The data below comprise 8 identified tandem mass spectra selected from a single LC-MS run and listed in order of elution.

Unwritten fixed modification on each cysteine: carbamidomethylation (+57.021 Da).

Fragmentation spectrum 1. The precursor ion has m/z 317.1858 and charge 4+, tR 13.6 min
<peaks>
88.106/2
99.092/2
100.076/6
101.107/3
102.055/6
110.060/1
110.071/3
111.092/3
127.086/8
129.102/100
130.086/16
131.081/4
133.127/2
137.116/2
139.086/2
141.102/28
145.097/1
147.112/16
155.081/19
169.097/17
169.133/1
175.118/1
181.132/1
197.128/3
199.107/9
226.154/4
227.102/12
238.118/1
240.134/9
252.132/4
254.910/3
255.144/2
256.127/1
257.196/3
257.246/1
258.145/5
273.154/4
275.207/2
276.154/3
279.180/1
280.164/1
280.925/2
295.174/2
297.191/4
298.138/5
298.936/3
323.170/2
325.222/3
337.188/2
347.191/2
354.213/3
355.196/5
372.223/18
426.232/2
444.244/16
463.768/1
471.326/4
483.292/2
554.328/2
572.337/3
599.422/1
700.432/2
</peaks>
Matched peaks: y_1 147.112, y_2 276.154, y_3 347.191, y_4 444.244, y_5 572.337, y_6 700.432, y_8++ 463.768, y_1-H2O 129.102, y_1-NH3 130.086, y_2-H2O 258.145, y_4-H2O 426.232, y_5-H2O 554.328, b_2-NH3 252.132, b_3-NH3 323.170, imm(K) 101.107, imm(E) 102.055
Candidates: {"[Carbamyl]-KPAPEKKPAEK": "99%"}
Mods: carbamylation on the N-terminus; Cleavages seen: 7 of 10

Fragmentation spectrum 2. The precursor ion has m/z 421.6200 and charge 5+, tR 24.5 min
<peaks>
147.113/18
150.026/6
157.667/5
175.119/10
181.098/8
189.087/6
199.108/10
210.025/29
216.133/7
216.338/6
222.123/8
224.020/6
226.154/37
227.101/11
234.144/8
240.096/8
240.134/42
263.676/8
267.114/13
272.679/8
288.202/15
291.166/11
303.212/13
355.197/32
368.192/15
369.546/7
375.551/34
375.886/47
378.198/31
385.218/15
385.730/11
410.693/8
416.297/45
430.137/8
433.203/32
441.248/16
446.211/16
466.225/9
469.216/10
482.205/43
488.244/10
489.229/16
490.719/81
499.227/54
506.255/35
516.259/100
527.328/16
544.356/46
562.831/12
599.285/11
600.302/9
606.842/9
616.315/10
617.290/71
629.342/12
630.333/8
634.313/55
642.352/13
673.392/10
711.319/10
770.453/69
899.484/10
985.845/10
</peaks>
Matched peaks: y_1 147.113, y_2 303.212, y_3 416.297, y_4 544.356, y_4++ 272.679, y_5 673.392, y_6 770.453, y_6++ 385.730, y_7 899.484, y_9++ 562.831, y_9+++ 375.551, b_7++ 433.203, b_8++ 490.719, y_4-NH3 527.328, y_7-H2O++ 441.248, b_6-NH3 711.319, b_8-NH3++ 482.205, internal PKE 355.197, y_9+++ isotope 375.886
Candidates: {"[Carbamyl]-RRGEEGHDPKEPEQLRK": "99%"}
Mods: carbamylation on the N-terminus; Cleavages seen: 9 of 16

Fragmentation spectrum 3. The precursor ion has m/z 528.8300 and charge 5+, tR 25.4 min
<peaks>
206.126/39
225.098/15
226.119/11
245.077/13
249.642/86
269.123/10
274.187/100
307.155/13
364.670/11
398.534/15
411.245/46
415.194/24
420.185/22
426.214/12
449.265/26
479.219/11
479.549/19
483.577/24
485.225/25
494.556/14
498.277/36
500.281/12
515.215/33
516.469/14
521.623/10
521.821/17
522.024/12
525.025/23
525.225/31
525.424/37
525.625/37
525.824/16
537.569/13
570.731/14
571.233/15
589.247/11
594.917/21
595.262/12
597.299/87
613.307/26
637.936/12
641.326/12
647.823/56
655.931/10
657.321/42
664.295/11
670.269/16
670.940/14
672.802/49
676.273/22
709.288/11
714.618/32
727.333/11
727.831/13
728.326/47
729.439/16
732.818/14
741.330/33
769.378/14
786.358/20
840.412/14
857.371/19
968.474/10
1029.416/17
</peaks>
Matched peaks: y_2 274.187, y_3 411.245, y_3++ 206.126, y_4 498.277, y_4++ 249.642, y_5 613.307, y_5++ 307.155, y_6 728.326, y_6++ 364.670, y_7 857.371, y_9 1029.416, y_9++ 515.215, b_3 415.194, b_5 657.321, b_6 786.358, b_10++ 672.802, b_11++ 741.330, b_11+++ 494.556, b_12+++ 537.569, b_14+++ 594.917, b_15+++ 637.936, b_16+++ 676.273, b_17+++ 714.618, y_7-H2O++ 420.185, y_10-H2O++ 570.731, b_2-NH3 269.123, b_10-NH3++ 664.295, b_11-NH3++ 732.818, prec-H2O^5 525.025, prec-NH3^5 525.225, internal SH 225.098, internal DE 245.077, prec-NH3^5 isotope 525.424, prec-NH3^5 2nd isotope 525.625, prec-NH3^5 3rd isotope 525.824, y_10-H2O++ isotope 571.233
Candidates: {"ERELEECQRNHEGDEDDSHVR with an M+1 precursor": "90%"}
Mods: only the fixed ones; Cleavages seen: 12 of 20

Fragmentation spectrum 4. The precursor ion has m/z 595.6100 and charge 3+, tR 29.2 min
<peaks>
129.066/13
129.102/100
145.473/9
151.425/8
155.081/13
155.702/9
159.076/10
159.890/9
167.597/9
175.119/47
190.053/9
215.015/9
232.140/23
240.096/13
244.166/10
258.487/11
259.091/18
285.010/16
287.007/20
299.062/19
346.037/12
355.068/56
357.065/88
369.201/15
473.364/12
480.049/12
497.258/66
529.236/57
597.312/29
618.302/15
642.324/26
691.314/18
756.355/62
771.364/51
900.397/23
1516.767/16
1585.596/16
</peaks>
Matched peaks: y_1 175.119, y_2 232.140, y_3 369.201, y_4 497.258, y_6 756.355, b_4 529.236, b_5 642.324, b_6 771.364, b_7 900.397
Candidates: {"RNEELEEQCVQHGR with an M+1 precursor": "90%"}
Mods: only the fixed ones; Cleavages seen: 9 of 13

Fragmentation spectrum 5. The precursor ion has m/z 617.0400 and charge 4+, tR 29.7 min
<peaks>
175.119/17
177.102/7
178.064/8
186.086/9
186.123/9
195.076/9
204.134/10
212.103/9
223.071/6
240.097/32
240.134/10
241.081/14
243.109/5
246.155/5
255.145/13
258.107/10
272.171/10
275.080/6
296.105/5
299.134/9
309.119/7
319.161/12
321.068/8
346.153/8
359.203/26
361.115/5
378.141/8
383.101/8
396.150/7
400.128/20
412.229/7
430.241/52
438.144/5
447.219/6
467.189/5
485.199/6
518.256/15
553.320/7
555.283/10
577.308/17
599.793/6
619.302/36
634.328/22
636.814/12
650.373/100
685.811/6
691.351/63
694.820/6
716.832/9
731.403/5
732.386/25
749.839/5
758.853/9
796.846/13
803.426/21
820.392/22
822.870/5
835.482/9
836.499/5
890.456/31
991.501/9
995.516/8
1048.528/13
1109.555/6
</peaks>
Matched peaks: y_1 175.119, y_2 272.171, y_3 359.203, y_4 430.241, y_5 577.308, y_6 634.328, y_7 691.351, y_8 820.392, y_14++ 796.846, b_11++ 694.820, b_12++ 758.853, b_13++ 822.870, y_2-NH3 255.145, y_4-H2O 412.229, b_2-H2O 240.134, b_11-H2O++ 685.811, b_12-H2O++ 749.839
Candidates: {"EKENSKREEEEQQEGGFASPR with an M+1 precursor": "90%"}
Mods: none; Cleavages seen: 11 of 20

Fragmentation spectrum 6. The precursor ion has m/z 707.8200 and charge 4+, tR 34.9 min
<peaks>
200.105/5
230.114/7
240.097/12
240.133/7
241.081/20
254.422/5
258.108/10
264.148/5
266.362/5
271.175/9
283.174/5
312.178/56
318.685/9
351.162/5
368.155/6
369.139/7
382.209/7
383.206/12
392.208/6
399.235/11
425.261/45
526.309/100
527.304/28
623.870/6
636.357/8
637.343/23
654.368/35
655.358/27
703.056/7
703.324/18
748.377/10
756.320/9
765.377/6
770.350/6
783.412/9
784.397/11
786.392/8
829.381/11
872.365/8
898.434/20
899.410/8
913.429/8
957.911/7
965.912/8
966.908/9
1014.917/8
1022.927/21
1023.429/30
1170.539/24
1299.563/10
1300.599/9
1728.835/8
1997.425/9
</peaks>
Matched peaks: y_2 312.178, y_3 425.261, y_4 526.309, y_5 654.368, y_6 783.412, y_6++ 392.208, y_7 898.434, y_13++ 829.381, y_15++ 957.911, b_3 271.175, b_4 399.235, b_5++ 264.148, b_6 655.358, b_7 784.397, b_8 913.429, b_10 1170.539, b_11 1299.563, b_17++ 1022.927, y_5-H2O 636.357, y_5-H2O++ 318.685, y_6-H2O++ 383.206, y_12-NH3++ 756.320, b_4-NH3 382.209, b_6-H2O 637.343, b_13-NH3++ 770.350, b_15-NH3++ 899.410, prec-H2O++++ 703.056, prec-NH3++++ 703.324, internal QT 230.114, internal QE-H2O 240.097, internal QE 258.108, b_17++ isotope 1023.429
Candidates: {"KAAQQQEEQEEKEEEDDEQTLHR with an M+1 precursor": "90%"}
Mods: none; Cleavages seen: 14 of 22

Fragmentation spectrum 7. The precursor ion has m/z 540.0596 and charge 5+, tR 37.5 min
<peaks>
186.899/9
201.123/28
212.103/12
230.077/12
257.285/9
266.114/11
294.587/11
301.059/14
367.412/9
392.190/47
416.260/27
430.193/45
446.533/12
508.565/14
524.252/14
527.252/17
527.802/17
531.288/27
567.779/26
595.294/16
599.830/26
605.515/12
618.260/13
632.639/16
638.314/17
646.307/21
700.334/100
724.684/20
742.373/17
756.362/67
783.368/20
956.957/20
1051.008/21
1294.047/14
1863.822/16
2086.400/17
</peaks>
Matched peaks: y_3 416.260, y_4 531.288, y_5 646.307, y_6 783.368, y_6++ 392.190, y_13++ 742.373, y_16+++ 595.294, y_17++ 956.957, y_17+++ 638.314, y_18+++ 700.334, y_20+++ 756.362, b_2 201.123, b_4 430.193, b_5 527.252, internal NP 212.103, internal DN 230.077
Candidates: {"LSDNPAWEGDKGNTKGDKHDDLQR": "90%"}
Mods: none; Cleavages seen: 11 of 23

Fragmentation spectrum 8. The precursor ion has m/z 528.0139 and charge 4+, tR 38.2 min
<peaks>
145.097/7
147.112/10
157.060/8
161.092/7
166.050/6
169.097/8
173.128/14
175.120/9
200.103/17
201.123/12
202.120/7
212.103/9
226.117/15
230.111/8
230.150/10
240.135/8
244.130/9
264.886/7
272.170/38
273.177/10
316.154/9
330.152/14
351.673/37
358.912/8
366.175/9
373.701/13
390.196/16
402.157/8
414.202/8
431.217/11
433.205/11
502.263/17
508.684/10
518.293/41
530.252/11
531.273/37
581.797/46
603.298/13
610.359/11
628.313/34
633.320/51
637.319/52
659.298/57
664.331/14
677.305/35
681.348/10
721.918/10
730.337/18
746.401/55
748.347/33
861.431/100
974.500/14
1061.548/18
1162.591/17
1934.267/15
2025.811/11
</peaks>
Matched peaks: y_1 147.112, y_3 390.196, y_4 518.293, y_5 633.320, y_6 746.401, y_6++ 373.701, y_7 861.431, y_7++ 431.217, y_8 974.500, y_9 1061.548, y_9++ 531.273, y_10 1162.591, y_10++ 581.797, y_12++ 681.348, b_2 230.150, b_7 677.305, b_8 748.347, y_11-NH3++ 637.319, b_4-H2O 414.202, b_7-H2O 659.298, b_7-H2O++ 330.152, b_8-H2O 730.337, internal SL-CO 173.128, internal AQ 200.103, internal SL 201.123, internal QT-H2O 212.103, internal QT 230.111, internal DK 244.130
Candidates: {"TKSDSGTAAQTSLDIDKNEK": "99%"}
Mods: none; Cleavages seen: 12 of 19

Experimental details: The sample comes from Homo sapiens. Experimental condition: material: cultured cells; fraction: HILIC fraction 14. The protein sample was treated with trypsin for digestion. Fragmentation technique: HCD.